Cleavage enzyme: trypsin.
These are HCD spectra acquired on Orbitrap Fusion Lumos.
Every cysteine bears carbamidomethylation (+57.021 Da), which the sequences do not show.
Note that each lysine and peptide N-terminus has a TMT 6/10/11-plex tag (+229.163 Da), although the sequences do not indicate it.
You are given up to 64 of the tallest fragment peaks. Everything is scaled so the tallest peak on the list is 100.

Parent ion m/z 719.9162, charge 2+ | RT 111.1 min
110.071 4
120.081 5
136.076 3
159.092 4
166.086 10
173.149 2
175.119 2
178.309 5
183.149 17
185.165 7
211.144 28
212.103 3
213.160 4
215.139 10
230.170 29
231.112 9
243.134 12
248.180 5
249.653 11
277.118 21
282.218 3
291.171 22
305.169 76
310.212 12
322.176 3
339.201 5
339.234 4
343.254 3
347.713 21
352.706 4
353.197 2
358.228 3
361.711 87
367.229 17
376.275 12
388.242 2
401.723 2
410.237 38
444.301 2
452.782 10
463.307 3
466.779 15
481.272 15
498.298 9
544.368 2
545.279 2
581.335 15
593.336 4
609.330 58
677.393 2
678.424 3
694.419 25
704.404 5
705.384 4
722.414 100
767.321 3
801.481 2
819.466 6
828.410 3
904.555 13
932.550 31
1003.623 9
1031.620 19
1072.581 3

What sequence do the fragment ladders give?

For the precursor at m/z 719.9162 in charge state 2+, the neutral mass is 1437.818 Da.

b series (read from the N-terminus; start 1.007, a proton):
b1 367.229: +366.222 = H with the terminal +229.16
b2 481.272: +114.043 = N
b3 609.330: +128.058 = Q
b4 722.414: +113.084 = L/I
b5 819.466: +97.052 = P
b6 932.550: +113.084 = L/I
b7 1031.620: +99.070 = V
From the final b ion to the whole peptide (MH+ minus water): 389.19 = an unassigned stretch

Together the steps give HNQLPLV[389.19 Da], with each open stretch written as its mass. Mass does not tell L from I, so L stands for either.

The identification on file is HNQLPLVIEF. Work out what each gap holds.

- IEF: calculated 389.195, observed 389.19
Peptide mass: 1437.818 Da (calculated).

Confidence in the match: confident, 99%
Identified fragments:
| m/z | ion |
|---|---|
| 722.414 | b4 |
| 609.330 | b3 |
| 410.237 | b5++ |
| 932.550 | b6 |
| 230.170 | whole tag |
| 211.144 | internal LP |
| 694.419 | a4 |
| 277.118 | y2-H2O |
| 1031.620 | b7 |
| 183.149 | internal LP-CO |
| 367.229 | b1 |
| 466.779 | b6++ |
| 481.272 | b2 |
| 581.335 | a3 |
| 904.555 | a6 |
| 310.212 | internal PLV |
| 243.134 | internal IE |
| 166.086 | y1 |
| 215.139 | internal IE-CO |
| 1003.623 | a7 |
| 185.165 | internal LV-CO |
| 819.466 | b5 |
| 339.201 | internal QLP |
| 120.081 | Imm-F |
| 704.404 | b4-H2O |
| 705.384 | b4-NH3 |
| 213.160 | internal LV |
| 110.071 | Imm-H |
| 339.234 | a1 |
| 401.723 | b5-NH3++ |